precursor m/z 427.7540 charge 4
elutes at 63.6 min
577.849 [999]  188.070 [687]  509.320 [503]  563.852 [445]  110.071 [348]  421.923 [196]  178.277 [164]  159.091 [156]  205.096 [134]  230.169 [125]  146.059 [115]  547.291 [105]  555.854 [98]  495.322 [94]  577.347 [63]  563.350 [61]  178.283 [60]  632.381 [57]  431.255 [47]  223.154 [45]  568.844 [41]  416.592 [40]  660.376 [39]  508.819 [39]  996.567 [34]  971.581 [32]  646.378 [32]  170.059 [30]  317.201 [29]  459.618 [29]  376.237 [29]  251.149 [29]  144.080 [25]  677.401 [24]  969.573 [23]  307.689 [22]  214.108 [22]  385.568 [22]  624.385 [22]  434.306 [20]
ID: [+229.1629]-STEIK[+229.1629]HHIVW (prob. 99%)
Error: -0.3 ppm
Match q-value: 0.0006
From protein: Complement C3 (C3, A0A8C0NYP3)
Residues: 1354-1363
Precursor neutral mass: 1706.987 Da
Termini: one end was not made by the enzyme
Order not shown by the fragments: T2-E3, I8-V9
Labelled peaks: 110.071 imm H, 159.091 imm W, 205.096 y1, 223.154 internal HI-CO, 230.169 cleaved tag, 251.149 internal HI, 317.201 b1, 385.568 b6+++, 431.255 b7+++, 495.322 internal K[+229.1629]H, 509.320 b5++, 547.291 b3, 568.844 b6-H2O++, 577.849 b6++, 632.381 a4, 646.378 b7++, 660.376 b4

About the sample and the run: Species listed for the study: Canis lupus familiaris and Angiostrongylus vasorum. Recorded for this sample: material: serum; health: healthy; tmt channels: Angiostrongylus vasorum ESP-treated and PBS control, 5 dogs each; extract: post-polymer N-terminal peptides (TAILS). Proteins were digested with trypsin. Fragmentation was carried out by HCD, with Orbitrap Fusion Lumos as the instrument.